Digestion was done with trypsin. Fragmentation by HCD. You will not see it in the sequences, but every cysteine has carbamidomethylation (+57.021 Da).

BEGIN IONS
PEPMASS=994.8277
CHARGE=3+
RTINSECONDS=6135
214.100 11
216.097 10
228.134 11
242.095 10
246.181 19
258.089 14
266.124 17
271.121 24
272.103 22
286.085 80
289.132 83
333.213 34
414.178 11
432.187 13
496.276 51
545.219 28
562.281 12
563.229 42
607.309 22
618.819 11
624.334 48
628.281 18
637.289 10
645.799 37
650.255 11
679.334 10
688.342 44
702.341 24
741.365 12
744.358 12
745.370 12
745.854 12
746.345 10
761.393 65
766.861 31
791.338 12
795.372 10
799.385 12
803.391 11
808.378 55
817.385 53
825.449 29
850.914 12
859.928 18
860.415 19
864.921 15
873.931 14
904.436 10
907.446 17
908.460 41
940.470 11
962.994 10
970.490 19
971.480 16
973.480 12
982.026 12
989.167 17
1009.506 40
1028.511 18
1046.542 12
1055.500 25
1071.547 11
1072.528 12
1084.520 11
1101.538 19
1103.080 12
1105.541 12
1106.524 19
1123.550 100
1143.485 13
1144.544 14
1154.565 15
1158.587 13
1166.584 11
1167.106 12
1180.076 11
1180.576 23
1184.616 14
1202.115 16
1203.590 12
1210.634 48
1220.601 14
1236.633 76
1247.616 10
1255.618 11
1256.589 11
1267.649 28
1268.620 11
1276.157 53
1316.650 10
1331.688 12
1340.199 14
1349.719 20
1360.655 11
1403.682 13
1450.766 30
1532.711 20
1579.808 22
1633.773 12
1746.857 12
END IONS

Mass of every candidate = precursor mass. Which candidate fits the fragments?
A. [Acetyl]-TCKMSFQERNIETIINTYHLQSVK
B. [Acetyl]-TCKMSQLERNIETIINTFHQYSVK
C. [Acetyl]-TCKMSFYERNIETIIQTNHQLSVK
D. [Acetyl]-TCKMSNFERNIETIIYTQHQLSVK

The peptide is [Acetyl]-TCKMSQLERNIETIINTFHQYSVK (B).

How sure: very high, 99%
Matched peaks:
1123.550  y9
289.132  int CK
286.085  b2-H2O
1236.633  y10
761.393  y6
808.378  b13-H2O^2
817.385  b13^2
1276.157  y21^2
496.276  y4
624.334  y5
1210.634  y20^2
563.229  b4
908.460  y7
1009.506  y8
645.799  b10^2
333.213  y3
766.861  b12^2
1450.766  y12
1267.649  y21-NH3^2
545.219  b4-H2O
702.341  b11^2
1180.576  b19^2 13C
607.309  y5-NH3
1579.808  y13
1532.711  b12
1349.719  y11
246.181  y2
1106.524  y9-NH3
266.124  int HQ
1202.115  y20-NH3^2
864.921  b14-H2O^2
1340.199  y22^2
873.931  b14^2
1403.682  b11
432.187  b3
1633.773  b13
1167.106  y19^2
562.281  y9^2
1746.857  b14
1046.542  y17^2
1105.541  y9-H2O
1103.080  y18^2
744.358  y6-NH3
982.026  y16^2
650.255  b5
414.178  b3-H2O
1180.076  b19^2
228.134  int NI
618.819  y10^2
637.289  b10-NH3^2
216.097  int SQ